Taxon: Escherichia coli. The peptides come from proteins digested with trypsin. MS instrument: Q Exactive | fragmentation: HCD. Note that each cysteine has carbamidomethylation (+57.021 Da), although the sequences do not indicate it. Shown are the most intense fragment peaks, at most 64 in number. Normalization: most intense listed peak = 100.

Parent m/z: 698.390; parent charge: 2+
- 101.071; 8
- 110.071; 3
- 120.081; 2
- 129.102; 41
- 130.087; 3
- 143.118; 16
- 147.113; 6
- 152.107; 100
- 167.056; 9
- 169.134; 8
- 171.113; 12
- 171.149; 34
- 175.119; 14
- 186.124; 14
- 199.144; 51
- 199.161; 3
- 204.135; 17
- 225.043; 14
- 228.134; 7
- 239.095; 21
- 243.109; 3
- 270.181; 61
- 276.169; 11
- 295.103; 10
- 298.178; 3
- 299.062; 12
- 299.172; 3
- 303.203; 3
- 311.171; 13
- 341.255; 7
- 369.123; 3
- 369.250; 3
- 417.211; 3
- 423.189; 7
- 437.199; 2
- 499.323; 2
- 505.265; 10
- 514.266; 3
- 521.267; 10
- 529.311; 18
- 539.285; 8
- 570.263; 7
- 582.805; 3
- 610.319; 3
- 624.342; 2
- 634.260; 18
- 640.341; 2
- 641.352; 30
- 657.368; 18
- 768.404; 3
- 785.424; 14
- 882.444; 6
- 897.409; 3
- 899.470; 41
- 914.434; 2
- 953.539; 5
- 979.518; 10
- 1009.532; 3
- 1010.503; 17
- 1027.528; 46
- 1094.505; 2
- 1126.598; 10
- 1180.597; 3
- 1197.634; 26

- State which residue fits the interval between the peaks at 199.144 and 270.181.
  A difference of 71.037 is observed; it matches alanine (A), residue mass 71.037.

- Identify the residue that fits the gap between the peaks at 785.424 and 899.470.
  With a residue mass of 114.043, asparagine (N) matches the gap of 114.046.

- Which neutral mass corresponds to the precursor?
  1394.765 Da; that is (m/z − 1.00728) times 2.

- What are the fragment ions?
  101.071 (Imm-Q), 143.118 (internal-VA-CO), 171.113 (internal-VA), 171.149 (a2), 175.119 (y1), 199.144 (b2), 228.134 (internal-VQ), 243.109 (internal-QN), 270.181 (b3), 276.169 (y2), 298.178 (internal-K[Crotonyl]T), 299.172 (internal-AVQ), 341.255 (a4), 369.250 (b4), 505.265 (y8-H2O^2), 514.266 (y8^2), 529.311 (y4), 640.341 (y5-NH3), 657.368 (y5), 768.404 (y6-NH3), 785.424 (y6), 882.444 (y7-NH3), 899.470 (y7), 1010.503 (y8-NH3), 1027.528 (y8), 1126.598 (y9), 1180.597 (y10-NH3), 1197.634 (y10)

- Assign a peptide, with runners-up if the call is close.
  VVAVQNQQGK[Crotonyl]TR (0.99)